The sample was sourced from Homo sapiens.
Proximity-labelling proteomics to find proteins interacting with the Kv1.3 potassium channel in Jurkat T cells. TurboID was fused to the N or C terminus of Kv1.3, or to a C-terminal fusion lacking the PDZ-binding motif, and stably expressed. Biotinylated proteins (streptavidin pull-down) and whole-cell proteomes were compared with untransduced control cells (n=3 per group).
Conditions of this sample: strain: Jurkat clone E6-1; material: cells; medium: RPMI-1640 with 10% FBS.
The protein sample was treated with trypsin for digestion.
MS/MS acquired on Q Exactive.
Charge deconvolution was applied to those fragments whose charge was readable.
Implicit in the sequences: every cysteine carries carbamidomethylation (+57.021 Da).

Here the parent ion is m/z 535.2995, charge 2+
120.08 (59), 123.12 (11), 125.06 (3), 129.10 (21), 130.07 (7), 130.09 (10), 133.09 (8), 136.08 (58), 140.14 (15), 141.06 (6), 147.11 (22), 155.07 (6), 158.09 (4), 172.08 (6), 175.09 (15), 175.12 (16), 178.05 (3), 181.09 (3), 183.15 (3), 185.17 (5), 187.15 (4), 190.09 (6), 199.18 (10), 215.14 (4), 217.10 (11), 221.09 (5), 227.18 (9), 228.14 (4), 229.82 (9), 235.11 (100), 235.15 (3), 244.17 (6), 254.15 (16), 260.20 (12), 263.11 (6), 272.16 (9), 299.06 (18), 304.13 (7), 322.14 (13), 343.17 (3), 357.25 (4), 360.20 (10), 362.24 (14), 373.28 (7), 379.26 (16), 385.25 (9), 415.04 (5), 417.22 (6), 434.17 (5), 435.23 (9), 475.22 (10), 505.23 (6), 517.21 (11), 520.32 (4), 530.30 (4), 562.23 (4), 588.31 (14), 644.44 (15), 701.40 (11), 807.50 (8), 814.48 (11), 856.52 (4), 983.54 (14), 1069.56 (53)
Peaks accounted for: 147.11 y1 +K, 260.20 y2 +L, 373.28 y3 +I, 644.44 y6 +GTL, 807.50 y7 +Y, 263.11 b2 +DF, 129.10 y1-H2O, 130.09 y1-NH3, 235.11 a2, 254.15 internal GTL-H2O, 272.16 internal GTL, 304.13 internal YGT-H2O, 322.14 internal YGT, 385.25 internal GTLI, 435.23 internal YGTL, 120.08 F immonium, 136.08 Y immonium
Top candidate: DFYGTLILK
Probability: 80%
Runners-up: nothing close